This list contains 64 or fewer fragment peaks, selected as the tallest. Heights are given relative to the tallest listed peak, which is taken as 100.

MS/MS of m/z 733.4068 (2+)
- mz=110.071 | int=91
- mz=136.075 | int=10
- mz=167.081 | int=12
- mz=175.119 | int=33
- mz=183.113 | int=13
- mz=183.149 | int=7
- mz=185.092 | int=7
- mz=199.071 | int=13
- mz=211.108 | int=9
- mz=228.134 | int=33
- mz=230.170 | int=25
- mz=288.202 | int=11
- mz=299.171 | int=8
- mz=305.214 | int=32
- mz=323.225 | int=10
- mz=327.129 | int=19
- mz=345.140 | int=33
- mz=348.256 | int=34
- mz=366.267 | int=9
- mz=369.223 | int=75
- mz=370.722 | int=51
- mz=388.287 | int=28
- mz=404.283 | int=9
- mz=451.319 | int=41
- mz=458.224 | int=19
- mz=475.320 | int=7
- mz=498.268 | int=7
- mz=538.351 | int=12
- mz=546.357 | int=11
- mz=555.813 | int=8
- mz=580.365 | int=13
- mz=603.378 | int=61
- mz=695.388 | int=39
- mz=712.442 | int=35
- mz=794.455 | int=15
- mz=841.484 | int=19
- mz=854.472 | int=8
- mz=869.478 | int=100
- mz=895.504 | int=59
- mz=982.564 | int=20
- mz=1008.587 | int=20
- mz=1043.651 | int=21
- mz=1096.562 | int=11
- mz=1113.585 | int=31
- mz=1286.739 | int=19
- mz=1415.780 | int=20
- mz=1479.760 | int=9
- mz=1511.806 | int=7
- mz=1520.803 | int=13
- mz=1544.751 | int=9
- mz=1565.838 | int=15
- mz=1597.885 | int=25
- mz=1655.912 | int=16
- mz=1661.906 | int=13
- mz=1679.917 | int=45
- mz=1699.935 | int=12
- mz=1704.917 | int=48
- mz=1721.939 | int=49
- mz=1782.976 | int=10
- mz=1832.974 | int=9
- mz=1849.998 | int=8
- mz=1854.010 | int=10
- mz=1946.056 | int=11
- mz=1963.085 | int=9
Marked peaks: 199.071 (b2-H2O), 305.214 (whole tag), 327.129 (b3-H2O), 345.140 (b3), 451.319 (y1), 458.224 (b4), 580.365 (y2), 695.388 (y3), 794.455 (y4), 895.504 (y5), 1008.587 (y6)
Possible sequences:
1. DTQLITVDEK(tmtpro)	confident
Molecular formula: C57[13C]7H109N13[15N]2O23
Precursor mass error: -0.4 ppm
Matched intensity: 20%
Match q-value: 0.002
Source protein: NADH dehydrogenase [ubiquinone] iron-sulfur protein 4, mitochondrial (Ndufs4, Q5XIF3)
Species: Rattus norvegicus
Observed mass: 1464.799 Da
Residues the ladder does not order: D1-Q3

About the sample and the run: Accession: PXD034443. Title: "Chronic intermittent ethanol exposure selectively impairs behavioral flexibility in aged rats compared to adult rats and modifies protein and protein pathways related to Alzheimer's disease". This sample is of Rattus norvegicus origin. Recorded for this sample: material: hippocampus; time: aged (70 weeks old at start); extract: phosphopeptide enrichment; tmt mix: ethanol gavage and water gavage rats; fraction: 5. Peptides were produced with trypsin as the protease. Which instrument? Q Exactive HF.